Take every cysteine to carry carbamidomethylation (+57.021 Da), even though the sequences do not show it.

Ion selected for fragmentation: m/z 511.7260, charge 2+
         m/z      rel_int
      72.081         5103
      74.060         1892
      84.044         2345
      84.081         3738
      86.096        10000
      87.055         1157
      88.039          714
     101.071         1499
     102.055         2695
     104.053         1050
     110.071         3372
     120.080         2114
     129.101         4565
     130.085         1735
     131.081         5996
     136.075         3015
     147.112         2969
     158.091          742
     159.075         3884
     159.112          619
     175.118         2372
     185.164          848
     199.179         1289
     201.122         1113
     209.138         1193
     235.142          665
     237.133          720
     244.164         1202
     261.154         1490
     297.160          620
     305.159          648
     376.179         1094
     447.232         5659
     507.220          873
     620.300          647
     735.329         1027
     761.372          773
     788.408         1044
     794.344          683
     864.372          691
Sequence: SAEDLMDNK
Probability: 0.99
Molecular formula: C40H67N11O18S
Calculated mass: 1021.4386 Da
Mass error: -1.2 ppm
Intensity explained: 56%
Bond coverage: 7 of 8
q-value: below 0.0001
Neutral mass: 1021.437 Da
Stretches of unproven order: S1-A2
Fragment matches: {"84.044": "imm E-H2O", "84.081": "imm K-NH3", "86.096": "imm L/I", "87.055": "imm N", "88.039": "imm D", "102.055": "imm E", "104.053": "imm M", "129.101": "y1-H2O", "130.085": "y1-NH3", "131.081": "a2", "147.112": "y1", "159.075": "b2", "261.154": "y2", "376.179": "y3", "507.220": "y4", "620.300": "y5", "735.329": "y6", "864.372": "y7"}

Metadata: Sample organism: Sparus aurata. The sample: material: skin mucus; treatment: repeated net-handling. Proteins were cut into peptides with trypsin. MS used: Q Exactive.